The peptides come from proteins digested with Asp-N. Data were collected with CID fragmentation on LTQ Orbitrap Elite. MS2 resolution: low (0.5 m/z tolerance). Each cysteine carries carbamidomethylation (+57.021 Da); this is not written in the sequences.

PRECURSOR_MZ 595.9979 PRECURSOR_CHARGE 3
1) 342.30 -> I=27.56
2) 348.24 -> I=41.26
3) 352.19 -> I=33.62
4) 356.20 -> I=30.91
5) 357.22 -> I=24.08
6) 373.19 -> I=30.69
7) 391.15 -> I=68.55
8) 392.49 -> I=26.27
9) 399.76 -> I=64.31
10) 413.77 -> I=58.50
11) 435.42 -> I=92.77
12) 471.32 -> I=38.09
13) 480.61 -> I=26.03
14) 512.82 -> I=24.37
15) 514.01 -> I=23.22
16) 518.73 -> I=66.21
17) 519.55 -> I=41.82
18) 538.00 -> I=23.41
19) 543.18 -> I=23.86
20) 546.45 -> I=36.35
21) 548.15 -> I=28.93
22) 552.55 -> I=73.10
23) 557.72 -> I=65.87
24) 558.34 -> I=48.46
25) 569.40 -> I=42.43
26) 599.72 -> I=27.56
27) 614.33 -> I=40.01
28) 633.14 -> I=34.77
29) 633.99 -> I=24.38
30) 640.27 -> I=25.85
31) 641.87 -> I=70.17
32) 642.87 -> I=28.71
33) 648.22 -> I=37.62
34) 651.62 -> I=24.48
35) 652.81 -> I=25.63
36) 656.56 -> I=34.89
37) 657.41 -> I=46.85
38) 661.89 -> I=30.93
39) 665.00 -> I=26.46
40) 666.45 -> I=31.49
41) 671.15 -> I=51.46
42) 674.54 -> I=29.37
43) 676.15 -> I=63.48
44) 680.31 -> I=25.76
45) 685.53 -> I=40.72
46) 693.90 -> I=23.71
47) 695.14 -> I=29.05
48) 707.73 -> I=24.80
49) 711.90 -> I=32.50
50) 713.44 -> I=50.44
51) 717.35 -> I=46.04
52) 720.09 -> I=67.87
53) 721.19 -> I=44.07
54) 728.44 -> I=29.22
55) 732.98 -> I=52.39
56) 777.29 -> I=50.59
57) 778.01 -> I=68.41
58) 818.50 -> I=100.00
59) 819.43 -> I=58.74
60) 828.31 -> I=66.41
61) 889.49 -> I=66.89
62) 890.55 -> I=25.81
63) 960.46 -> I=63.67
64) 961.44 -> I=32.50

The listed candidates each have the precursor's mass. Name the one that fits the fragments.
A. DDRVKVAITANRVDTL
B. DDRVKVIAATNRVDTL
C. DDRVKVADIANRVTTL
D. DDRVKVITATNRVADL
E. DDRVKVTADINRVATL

The answer is B, DDRVKVIAATNRVDTL. Tally of matched b and y ions: 11 for A, 14 for B, 9 for C, 9 for D and 7 for E.

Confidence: secure, 99%
What each peak is: 348.24 -> y3 | 717.35 -> y6 | 818.50 -> y7 | 889.49 -> y8 | 960.46 -> y9 | 614.33 -> b5 | 713.44 -> b6 | 413.77 -> b7(2+) | 720.09 -> b13(2+) | 480.61 -> b13(3+) or y9(2+) | 819.43 -> y7 13C | 890.55 -> y8 13C | 961.44 -> y9 13C